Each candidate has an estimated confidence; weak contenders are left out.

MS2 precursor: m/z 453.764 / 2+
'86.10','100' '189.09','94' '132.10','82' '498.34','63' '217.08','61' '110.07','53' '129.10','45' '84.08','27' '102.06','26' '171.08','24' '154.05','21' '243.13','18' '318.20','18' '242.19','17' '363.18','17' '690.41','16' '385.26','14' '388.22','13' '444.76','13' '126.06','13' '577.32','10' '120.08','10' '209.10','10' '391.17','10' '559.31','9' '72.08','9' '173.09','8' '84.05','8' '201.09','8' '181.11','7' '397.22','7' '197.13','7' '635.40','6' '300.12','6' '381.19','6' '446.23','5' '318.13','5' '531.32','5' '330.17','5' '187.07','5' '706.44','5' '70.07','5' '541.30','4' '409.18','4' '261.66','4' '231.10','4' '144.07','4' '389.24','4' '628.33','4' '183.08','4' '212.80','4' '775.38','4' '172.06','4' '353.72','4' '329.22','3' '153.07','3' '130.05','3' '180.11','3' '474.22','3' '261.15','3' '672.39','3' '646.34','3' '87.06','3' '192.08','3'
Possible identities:
#1 EAAHPIRL, 99%
PTMs: none
Calculated monoisotopic mass: 905.5083 Da
Explained intensity: 47%
Backbone bonds with an ion: 5 of 7
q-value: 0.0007
From protein: Pre-mRNA-processing-splicing factor 8 (PRPF8, Q6P2Q9)
Residues: 1080-1087
Species: Homo sapiens
Precursor neutral mass: 905.513 Da
Ions assigned:
* 70.07 = Imm-P
* 84.05 = Imm-E-18
* 86.10 = Imm-L/I
* 102.06 = a1
* 110.07 = Imm-H
* 132.10 = y1
* 173.09 = a2
* 181.11 = internal AH-28
* 183.08 = b2-18
* 201.09 = b2
* 209.10 = internal AH
* 318.20 = y5^2+
* 353.72 = y6^2+
* 381.19 = a4
* 388.22 = b7^2+
* 389.24 = y7^2+
* 391.17 = b4-18
* 409.18 = b4
* 444.76 = parent-18^2+
* 498.34 = y4
* 635.40 = y5
* 706.44 = y6

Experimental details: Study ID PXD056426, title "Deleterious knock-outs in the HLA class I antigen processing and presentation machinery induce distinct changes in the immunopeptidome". Taxonomy: Homo sapiens. The study examines how knocking out single genes of the HLA class I antigen processing and presentation machinery (B2M, TAP1, TAP2, TAPBP, IRF2, PDIA3, ERAP1, GANAB, SPPL3, CANX, CALR) in isogenic HAP1 cells changes the presented immunopeptidome compared with wild type cells. Three biological replicates per clone were immunoprecipitated for HLA-I peptides and measured by DDA and DIA, alongside shotgun proteomics. Sample conditions: strain: HAP1; material: cultured cells; extract: HLA class I immunopeptides (W6/32 immunoprecipitation). Enzyme field: none; sample not digested. The instrument in this experiment was Q Exactive HF; ions were fragmented by HCD.